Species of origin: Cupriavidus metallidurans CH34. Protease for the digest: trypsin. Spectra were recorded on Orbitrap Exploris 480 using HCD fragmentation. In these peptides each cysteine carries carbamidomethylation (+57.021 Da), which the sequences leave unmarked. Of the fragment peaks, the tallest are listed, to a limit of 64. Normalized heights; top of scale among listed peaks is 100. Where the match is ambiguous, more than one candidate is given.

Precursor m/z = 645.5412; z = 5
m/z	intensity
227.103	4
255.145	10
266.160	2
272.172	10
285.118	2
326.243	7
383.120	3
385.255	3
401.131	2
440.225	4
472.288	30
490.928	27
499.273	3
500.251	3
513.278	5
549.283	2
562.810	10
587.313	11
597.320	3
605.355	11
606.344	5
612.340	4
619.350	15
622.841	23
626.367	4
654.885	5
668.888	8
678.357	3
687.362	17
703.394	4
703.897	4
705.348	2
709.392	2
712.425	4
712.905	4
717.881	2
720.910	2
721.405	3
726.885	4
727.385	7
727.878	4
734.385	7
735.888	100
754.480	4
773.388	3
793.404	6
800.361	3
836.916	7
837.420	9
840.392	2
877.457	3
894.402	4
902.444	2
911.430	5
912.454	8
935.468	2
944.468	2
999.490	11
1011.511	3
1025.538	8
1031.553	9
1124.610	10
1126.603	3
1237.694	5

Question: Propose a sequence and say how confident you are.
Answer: VLLYHKPSGEIVSQSDPEGRPTVFDSLPR, probability 99%

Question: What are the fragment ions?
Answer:
mz,ion
227.103,internal-PE
255.145,y2-NH3
266.160,internal-HK
272.172,y2
326.243,b3
385.255,y3
440.225,internal-PEGR
472.288,y4
490.928,y13+++
562.810,b10++
587.313,y5
619.350,b11++
622.841,y11++
626.367,b5
668.888,b12++
678.357,y12-H2O++
687.362,y12++
703.394,b13-H2O++
703.897,b13-H2O++ iso1
726.885,y13-H2O++
727.385,y13-H2O++ iso1
734.385,y6
735.888,y13++
793.404,y14++
836.916,y15++
837.420,y15++ iso1
877.457,b16++
912.454,y25+++
944.468,y17++
1031.553,y9
1124.610,b10
1237.694,b11